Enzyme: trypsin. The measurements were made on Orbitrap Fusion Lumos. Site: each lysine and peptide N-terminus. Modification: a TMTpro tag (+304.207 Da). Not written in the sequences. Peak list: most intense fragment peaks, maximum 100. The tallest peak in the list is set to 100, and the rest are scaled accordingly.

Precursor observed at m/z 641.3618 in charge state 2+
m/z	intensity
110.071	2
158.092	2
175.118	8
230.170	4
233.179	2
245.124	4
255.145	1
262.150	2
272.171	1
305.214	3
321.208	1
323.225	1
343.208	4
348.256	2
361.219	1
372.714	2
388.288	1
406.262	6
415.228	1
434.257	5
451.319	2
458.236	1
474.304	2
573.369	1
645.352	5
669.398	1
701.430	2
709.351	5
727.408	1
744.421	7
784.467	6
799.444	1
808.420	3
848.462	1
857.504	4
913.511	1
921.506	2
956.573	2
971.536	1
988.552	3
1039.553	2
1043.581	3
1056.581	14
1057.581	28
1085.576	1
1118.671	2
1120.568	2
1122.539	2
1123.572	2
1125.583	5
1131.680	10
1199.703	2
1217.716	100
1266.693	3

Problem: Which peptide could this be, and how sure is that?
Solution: EM(ox)QVLVSR, probability 99%

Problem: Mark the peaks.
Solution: 158.092 [y1-NH3+] | 175.118 [y1+] | 245.124 [y2-NH3+] | 262.150 [y2+] | 305.214 [tag ion] | 343.208 [y3-H2O+] | 361.219 [y3+] | 406.262 [a1+] | 434.257 [b1+] | 474.304 [y4+] | 573.369 [y5+] | 645.352 [b3-CH4SO+] | 701.430 [y6+] | 709.351 [b3+] | 744.421 [b4-CH4SO+] | 784.467 [y7-CH4SO+] | 808.420 [b4+] | 848.462 [y7+] | 857.504 [b5-CH4SO+] | 921.506 [b5+] | 956.573 [b6-CH4SO+]

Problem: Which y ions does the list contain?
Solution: y1, y2, y3, y4, y5, y6 and y7.

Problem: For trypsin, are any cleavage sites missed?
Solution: Missed cleavages: none.

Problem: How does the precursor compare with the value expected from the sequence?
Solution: Taking 641.3614 as the calculated m/z, the error equals +0.6 ppm.